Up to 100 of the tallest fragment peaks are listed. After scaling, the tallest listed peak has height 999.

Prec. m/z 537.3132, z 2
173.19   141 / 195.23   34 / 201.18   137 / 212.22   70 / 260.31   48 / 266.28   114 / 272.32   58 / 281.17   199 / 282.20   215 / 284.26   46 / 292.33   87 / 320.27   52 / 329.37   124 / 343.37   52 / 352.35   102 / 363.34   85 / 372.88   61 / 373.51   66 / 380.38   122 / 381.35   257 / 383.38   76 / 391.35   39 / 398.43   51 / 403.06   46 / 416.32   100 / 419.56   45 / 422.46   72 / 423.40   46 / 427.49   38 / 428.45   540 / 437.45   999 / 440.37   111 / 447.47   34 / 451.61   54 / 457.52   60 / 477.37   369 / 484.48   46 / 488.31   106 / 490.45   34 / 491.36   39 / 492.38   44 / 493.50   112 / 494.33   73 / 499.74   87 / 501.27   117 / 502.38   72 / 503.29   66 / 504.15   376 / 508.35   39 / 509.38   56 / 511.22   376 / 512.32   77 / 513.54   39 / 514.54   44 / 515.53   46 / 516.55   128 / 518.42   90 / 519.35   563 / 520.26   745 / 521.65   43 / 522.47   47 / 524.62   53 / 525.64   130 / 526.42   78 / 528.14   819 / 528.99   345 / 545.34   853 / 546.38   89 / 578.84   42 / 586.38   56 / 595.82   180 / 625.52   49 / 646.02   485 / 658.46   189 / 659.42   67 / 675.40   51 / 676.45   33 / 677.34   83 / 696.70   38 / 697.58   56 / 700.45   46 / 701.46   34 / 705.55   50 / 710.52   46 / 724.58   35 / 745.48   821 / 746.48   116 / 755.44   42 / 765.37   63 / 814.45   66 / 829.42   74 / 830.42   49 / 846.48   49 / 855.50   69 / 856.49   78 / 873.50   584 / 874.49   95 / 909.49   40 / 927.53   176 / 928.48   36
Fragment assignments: [(260.31, "y(2)"), (488.31, "y(4)"), (545.34, "y(5)"), (658.46, "y(6)"), (745.48, "y(7)"), (873.50, "y(8)"), (437.45, "y(8)(2+)"), (201.18, "b(2)"), (416.32, "b(4)"), (586.38, "b(6)"), (814.45, "b(8)"), (927.53, "b(9)"), (855.50, "y(8)-18"), (856.49, "y(8)-17"), (909.49, "b(9)-18"), (173.19, "a(2)"), (528.14, "p-18(2+)"), (546.38, "y(5) 13C"), (659.42, "y(6) 13C"), (746.48, "y(7) 13C"), (874.49, "y(8) 13C"), (928.48, "b(9) 13C")]
Putative peptide: SLQSLGDIIK (0.99)
Chemical formula: C47H84N12O16; Theoretical neutral mass: 1072.6128 Da; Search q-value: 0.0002; Measured neutral mass: 1072.612 Da

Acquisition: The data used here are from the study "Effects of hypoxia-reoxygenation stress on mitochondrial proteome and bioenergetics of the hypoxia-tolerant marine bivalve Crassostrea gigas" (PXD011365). Biological source: Magallana gigas. Gill mitochondria isolated; total proteins separated by 1D PAGE and in-gel trypsin digested (LTQ Orbitrap Classic), or phosphoproteins enriched with Pro-Q Diamond, short 1D PAGE cleanup, in-gel digestion, StageTips; C18 nanoLC, data-dependent CID MS/MS on LTQ Orbitrap Velos. Experimental condition: material: gill mitochondria; extract: phosphoprotein-enriched mitochondrial proteins. Protein cleavage by trypsin. Fragments were measured at unit resolution, so match them within 0.5 m/z.